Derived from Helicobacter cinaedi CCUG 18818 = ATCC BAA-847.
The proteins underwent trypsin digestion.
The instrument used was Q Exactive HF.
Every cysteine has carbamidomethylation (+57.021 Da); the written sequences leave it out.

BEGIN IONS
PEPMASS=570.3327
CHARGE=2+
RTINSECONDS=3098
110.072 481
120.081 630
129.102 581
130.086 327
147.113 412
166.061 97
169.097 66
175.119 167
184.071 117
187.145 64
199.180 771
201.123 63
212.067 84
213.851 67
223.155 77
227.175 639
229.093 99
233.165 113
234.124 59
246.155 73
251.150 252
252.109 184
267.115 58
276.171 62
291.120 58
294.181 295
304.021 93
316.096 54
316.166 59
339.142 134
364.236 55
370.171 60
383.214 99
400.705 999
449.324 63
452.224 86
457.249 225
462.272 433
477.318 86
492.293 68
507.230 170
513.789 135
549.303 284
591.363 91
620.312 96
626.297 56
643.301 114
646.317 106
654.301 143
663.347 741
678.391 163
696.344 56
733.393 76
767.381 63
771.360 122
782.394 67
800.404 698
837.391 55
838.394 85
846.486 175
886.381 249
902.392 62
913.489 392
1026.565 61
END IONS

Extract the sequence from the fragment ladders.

Neutral mass 1138.651 Da (precursor m/z 570.3327, 2+).

The y-ion series, read from the C-terminus, with a start of 19.018 (water plus a proton):
y1 147.113: +128.095 = K
y2 294.181: +147.068 = F
y4 462.272: +168.091 = a mass that would fit A + P
y5 549.303: +87.031 = S
y6 663.347: +114.044 = N
y7 800.404: +137.057 = H
y8 913.489: +113.085 = L/I
y9 1026.565: +113.076 = L/I
MH+ minus the last y ion: 113.09 = L/I

The b ladder begins at 1.007 (a proton) and is read from the N-terminus:
b2 227.175: +226.168 = maybe L/I + L/I
b4 477.318: +250.143 = a mass that would fit H + L/I
b5 591.363: +114.045 = N
b6 678.391: +87.028 = S
b8 846.486: +168.095 = a mass that would fit A + P
The last b ion falls 275.16 short of MH+ minus water, which corresponds to a mass that would fit F + K

These steps get as far as LLLHNS<168.095>FK, leaving the gaps open. Read L as L or I.

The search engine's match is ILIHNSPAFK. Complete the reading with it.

- PA: calculated 168.090, observed 168.095
Calculated mass 1138.650 Da; observed 1138.651 Da.

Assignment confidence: 99%
Interpreted peaks:
110.07,imm H
120.08,imm F
129.10,y1-H2O
130.09,y1-NH3
147.11,y1
169.10,internal PA
199.18,a2
223.16,internal IH-CO
227.18,b2
251.15,internal IH
252.11,internal HN
276.17,y2-H2O
294.18,y2
316.17,internal PAF
339.14,internal HNS
364.24,internal LIH
370.17,internal NSPA
400.71,y7(2+)
449.32,a4
452.22,internal IHNS
457.25,y8(2+)
462.27,y4
477.32,b4
513.79,y9(2+)
549.30,y5
591.36,b5
646.32,y6-NH3
663.35,y6
678.39,b6
782.39,y7-H2O
800.40,y7
846.49,b8
913.49,y8
1026.57,y9